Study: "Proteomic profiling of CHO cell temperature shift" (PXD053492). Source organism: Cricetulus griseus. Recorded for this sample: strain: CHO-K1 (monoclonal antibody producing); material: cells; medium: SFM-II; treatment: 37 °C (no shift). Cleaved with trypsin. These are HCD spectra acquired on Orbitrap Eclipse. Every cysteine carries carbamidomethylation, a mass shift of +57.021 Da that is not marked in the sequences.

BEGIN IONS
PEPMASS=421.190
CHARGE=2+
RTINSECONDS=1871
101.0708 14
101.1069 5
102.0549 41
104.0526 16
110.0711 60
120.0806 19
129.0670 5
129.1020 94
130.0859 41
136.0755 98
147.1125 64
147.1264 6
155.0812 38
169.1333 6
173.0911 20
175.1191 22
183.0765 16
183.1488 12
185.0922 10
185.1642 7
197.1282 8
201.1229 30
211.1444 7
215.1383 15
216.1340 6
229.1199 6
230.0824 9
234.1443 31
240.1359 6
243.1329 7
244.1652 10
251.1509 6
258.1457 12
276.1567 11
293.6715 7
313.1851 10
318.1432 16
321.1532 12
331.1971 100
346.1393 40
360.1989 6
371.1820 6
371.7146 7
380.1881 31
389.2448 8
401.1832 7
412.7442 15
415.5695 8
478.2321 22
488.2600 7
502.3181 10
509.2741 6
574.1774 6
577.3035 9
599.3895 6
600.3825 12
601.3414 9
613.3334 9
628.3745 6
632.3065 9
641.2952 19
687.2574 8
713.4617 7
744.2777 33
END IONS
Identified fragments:
ion	m/z
y1 +K	147.11
y2 +S	234.14
y3 +P	331.20
y4 +M(ox)	478.23
y5 +Y	641.30
y5(2+)	321.15
y1-18	129.10
y1-17	130.09
y2-18	216.13
y3-18	313.19
b2-18	183.08
b3-18	346.14
a1	102.05
a2	173.09
internal-PS	185.09
imm. K	101.11
imm. M	104.05
imm. Y	136.08
Match: EAYM(ox)PSK [very high]
Calculated monoisotopic mass: 840.3688 Da
Explained intensity: 53%
From protein: Coronin (Coro1b, G3I3Z5)
Organism: Cricetulus griseus
Neutral mass: 840.365 Da